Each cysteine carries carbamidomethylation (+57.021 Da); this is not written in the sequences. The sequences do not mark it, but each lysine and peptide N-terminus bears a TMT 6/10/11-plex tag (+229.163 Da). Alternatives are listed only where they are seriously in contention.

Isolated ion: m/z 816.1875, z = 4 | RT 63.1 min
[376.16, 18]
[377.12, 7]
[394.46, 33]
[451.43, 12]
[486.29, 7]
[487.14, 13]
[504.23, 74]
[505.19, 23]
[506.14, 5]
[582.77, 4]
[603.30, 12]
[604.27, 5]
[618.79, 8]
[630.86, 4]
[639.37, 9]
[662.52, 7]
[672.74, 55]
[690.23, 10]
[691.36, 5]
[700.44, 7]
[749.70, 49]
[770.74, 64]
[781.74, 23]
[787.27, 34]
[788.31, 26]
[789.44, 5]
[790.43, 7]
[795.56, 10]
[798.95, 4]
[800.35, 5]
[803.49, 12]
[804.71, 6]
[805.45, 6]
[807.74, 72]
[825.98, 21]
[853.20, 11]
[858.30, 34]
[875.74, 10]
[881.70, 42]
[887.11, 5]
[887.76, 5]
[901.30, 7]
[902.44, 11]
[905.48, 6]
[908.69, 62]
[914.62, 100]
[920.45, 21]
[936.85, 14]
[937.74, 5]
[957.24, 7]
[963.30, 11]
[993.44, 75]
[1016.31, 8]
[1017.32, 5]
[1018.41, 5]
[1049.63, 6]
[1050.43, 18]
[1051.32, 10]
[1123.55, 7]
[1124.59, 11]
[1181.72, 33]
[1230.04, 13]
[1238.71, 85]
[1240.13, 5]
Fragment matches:
mz,ion
376.16,y1 +K
504.23,y2 +Q
603.30,y3 +V
690.23,y4 +S
787.27,y5 +P
394.46,y5^2
1016.31,y7 +DN
639.37,y9^2 +NF
672.74,b11^2
770.74,b13^2 +PV
936.85,b17^2
993.44,b18^2 +I
1050.43,b19^2 +N
1123.55,b20^2 +F
486.29,y2-H2O
902.44,y15-H2O^2
451.43,y6^2 or b7^2
487.14,y2-NH3 or b8^2
377.12,y1 isotope
505.19,y2 isotope
604.27,y3 isotope
691.36,y4 isotope
1017.32,y7 isotope
Putative peptide: LAPASTMASQRPVSSTGINFDNPSVQK - near certain, 99%
Modified residues: only the fixed ones | Molecular formula: C135[13C]8H235N37[15N]2O45S | Calculated mass: 3260.7229 Da | Precursor error: -0.6 ppm | Cleavages seen: 11 of 26 | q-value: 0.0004 | Protein match: Nuclear receptor coactivator 5 (Ncoa5, Q91W39) | Protein positions: 516-542 | Taxon: Mus musculus | Measured neutral mass: 3260.721 Da

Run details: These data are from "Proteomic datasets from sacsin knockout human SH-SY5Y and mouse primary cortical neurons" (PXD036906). Material from Mus musculus was analysed. Digestion enzyme: trypsin. Ions fragmented via CID. Fragment masses are of low resolution, good to about 0.5 m/z.